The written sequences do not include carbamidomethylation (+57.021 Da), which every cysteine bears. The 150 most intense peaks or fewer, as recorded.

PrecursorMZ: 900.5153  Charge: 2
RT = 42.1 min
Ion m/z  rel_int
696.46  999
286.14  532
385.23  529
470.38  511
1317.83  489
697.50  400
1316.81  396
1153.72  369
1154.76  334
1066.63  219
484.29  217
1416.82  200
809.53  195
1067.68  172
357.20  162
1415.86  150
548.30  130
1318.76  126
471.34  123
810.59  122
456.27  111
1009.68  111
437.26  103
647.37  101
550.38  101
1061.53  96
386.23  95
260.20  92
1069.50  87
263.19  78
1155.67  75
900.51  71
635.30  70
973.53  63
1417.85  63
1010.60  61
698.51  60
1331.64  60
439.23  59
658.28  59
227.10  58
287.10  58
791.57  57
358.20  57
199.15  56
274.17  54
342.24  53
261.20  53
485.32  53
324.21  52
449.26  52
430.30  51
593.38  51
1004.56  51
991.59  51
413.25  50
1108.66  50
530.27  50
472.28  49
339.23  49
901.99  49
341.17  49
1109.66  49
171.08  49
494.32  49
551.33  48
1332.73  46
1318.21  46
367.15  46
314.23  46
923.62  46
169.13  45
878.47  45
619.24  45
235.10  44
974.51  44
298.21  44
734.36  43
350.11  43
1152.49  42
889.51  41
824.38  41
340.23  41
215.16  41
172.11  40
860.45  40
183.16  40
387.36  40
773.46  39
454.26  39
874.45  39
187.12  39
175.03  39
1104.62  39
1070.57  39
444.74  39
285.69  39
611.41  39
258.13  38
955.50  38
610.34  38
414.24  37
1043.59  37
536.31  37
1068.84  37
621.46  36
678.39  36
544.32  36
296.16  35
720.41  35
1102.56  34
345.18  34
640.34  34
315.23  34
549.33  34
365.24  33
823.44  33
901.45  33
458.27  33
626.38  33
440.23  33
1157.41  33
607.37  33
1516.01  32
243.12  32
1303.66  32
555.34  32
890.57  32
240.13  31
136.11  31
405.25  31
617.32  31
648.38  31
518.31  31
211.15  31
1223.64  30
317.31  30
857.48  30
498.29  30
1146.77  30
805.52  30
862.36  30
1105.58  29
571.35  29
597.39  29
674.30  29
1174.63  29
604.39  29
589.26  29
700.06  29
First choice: ADVVVYSGSLIPEPILK
Reliability: 0.95
PTMs: none | Molecular formula: C84H138N18O25 | Precursor mass error: +4.4 ppm | Intensity explained: 54% | Cleavages seen: 12 of 16 | Source protein: Precorrin-4 C11-methyltransferase (Nmar_0059, A9A550) | Position in protein: 28-44 | Protein's organism: Nitrosopumilus maritimus
Fragment ions: 136.11 imm(Y), 169.13 b2-H2O, 187.12 b2, 258.13 a3, 260.20 y2, 286.14 b3, 357.20 a4, 367.15 b4-H2O, 385.23 b4, 386.23 b4 13C, 456.27 a5, 470.38 y4, 471.34 y4 13C, 484.29 b5, 485.32 b5 13C, 647.37 b6, 648.38 b6 13C, 696.46 y6, 697.50 y6 13C, 734.36 b7, 773.46 b8-H2O, 809.53 y7, 810.59 y7 13C, 860.45 b9-H2O, 878.47 b9, 973.53 b10-H2O, 974.51 b10-H2O 13C, 991.59 b10, 1009.68 y9, 1010.60 y9 13C, 1066.63 y10, 1067.68 y10 13C, 1104.62 b11, 1105.58 b11 13C, 1153.72 y11, 1154.76 y11 13C, 1316.81 y12, 1415.86 y13

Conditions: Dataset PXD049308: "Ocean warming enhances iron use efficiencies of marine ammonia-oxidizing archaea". The sample originates from Nitrosopumilus maritimus SCM1. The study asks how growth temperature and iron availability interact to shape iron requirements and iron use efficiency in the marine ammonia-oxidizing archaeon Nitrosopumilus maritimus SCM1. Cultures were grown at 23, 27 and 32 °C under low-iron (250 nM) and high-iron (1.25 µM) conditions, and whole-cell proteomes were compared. Sample details: strain: SCM1; material: whole cells; medium: trace metal clean medium with 1 mM ammonia. The sample was digested using trypsin. The peptides were measured on Orbitrap Fusion. Fragment tolerance: 0.5 m/z.